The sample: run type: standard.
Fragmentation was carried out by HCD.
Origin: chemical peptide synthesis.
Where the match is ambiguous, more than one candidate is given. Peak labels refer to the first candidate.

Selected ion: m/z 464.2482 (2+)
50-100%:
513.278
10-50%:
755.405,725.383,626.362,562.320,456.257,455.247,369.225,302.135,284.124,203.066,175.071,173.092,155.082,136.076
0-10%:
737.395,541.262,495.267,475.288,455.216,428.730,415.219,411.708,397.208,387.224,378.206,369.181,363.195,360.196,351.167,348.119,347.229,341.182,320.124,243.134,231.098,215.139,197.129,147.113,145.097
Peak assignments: 369.225 [y3 +PPR], 456.257 [y4 +S], 513.278 [y5 +G], 626.362 [y6 +I], 755.405 [y7 +E], 378.206 [y7++], 428.730 [y8++ +T], 173.092 [b2 +AT], 302.135 [b3 +E], 415.219 [b4 +I], 495.267 [y5-H2O], 737.395 [y7-H2O], 155.082 [b2-H2O], 284.124 [b3-H2O], 397.208 [b4-H2O], 541.262 [b6-H2O], 145.097 [a2], 387.224 [a4], 455.247 [prec-H2O++], 215.139 [EI-CO internal], 231.098 [TE internal], 243.134 [EI internal]
Shortlist:
1. ATEIGSPPR | firm
Theoretical neutral mass: 926.4821 Da
Error: -0.3 ppm
Share of listed intensity explained: 72%
Bond coverage: 6 of 8
Order taken from the database: P7-R9